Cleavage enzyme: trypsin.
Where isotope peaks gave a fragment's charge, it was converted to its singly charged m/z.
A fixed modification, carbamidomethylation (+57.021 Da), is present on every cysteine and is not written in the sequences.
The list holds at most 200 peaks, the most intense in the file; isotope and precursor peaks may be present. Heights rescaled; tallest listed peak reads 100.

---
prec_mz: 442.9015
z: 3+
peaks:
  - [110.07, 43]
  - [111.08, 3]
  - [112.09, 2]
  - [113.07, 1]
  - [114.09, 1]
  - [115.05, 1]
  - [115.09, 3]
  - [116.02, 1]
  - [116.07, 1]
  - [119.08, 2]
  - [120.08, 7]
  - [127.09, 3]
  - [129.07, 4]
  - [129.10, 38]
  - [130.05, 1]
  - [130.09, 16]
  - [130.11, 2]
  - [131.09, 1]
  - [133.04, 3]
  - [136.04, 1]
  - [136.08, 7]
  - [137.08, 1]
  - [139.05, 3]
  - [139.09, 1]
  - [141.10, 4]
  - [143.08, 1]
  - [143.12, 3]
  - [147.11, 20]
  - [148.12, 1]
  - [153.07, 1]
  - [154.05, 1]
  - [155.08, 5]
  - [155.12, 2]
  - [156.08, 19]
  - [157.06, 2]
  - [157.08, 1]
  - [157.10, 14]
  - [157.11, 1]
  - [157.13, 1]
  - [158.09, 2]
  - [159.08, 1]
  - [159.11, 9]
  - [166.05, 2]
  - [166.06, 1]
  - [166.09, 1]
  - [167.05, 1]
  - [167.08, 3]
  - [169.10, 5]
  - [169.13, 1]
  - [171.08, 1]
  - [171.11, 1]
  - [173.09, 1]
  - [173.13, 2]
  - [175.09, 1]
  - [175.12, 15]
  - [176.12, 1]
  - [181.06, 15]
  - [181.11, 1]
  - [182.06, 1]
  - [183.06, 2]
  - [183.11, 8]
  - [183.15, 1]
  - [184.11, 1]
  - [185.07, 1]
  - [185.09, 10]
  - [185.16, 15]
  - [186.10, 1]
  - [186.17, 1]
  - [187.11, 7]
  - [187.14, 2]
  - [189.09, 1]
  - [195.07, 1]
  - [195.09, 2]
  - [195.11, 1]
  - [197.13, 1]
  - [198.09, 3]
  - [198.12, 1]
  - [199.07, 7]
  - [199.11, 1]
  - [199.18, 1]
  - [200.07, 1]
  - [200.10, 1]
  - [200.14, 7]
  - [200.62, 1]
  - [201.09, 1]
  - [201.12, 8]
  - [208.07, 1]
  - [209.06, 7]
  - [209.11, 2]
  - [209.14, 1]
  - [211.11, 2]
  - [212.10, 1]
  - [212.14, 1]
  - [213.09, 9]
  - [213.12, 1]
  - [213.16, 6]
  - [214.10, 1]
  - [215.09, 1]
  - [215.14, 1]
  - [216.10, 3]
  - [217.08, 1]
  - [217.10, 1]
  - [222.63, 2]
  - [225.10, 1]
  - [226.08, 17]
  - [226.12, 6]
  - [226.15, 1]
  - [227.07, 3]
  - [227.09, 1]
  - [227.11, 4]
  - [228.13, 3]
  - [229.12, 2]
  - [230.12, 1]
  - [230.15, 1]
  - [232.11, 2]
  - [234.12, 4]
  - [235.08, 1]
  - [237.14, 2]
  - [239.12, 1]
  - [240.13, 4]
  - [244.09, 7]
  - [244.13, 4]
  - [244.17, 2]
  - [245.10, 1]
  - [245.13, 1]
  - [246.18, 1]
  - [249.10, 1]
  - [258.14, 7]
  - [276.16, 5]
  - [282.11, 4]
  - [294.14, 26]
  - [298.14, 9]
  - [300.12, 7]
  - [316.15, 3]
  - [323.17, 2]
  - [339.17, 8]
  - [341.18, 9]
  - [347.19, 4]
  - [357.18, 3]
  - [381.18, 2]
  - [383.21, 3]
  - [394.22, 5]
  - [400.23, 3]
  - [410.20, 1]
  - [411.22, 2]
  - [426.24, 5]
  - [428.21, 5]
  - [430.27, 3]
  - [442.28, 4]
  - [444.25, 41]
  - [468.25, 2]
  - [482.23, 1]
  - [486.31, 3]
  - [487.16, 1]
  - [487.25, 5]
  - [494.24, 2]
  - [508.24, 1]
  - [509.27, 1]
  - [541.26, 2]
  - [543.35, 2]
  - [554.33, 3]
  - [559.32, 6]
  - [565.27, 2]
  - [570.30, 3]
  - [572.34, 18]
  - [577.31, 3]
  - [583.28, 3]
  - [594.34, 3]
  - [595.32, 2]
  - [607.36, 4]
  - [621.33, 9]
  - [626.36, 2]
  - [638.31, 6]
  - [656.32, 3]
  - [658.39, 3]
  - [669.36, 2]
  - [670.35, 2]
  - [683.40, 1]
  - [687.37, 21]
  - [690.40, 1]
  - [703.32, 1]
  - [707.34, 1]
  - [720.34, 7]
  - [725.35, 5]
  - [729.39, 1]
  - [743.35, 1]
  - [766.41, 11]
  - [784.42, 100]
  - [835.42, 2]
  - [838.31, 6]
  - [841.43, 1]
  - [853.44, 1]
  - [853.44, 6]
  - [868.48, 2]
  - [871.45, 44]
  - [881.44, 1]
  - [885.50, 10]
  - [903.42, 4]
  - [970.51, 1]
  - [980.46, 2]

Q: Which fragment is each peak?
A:
784.42 → y7
871.45 → y8
129.10 → y1-H2O
687.37 → y6
147.11 → y1
572.34 → y5
226.08 → b2-H2O
130.09 → y1-NH3
766.41 → y7-H2O
341.18 → int(PDK)
298.14 → int(PAE)
339.17 → b3-H2O
244.09 → b2
300.12 → int(SPD)
258.14 → y2-H2O
853.44 → y8-H2O
638.31 → int(PDKPAE)
428.21 → int(SPDK)
276.16 → y2
426.24 → y4-H2O
347.19 → y3
282.11 → int(SPD-H2O)
554.33 → y5-H2O
357.18 → b3
227.07 → b2-NH3
216.10 → a2
669.36 → y6-H2O
130.11 → y1-H2O isotope
222.63 → y4²⁺
509.27 → int(PDKPA)
970.51 → y9
148.12 → y1 isotope
131.09 → y1-NH3 isotope
217.10 → a2 isotope
245.10 → b2 isotope

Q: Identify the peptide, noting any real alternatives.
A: ENLVSPDKPAEK 0.99

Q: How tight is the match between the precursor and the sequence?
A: m/z (calc) = 442.9015; error = 0.0 ppm.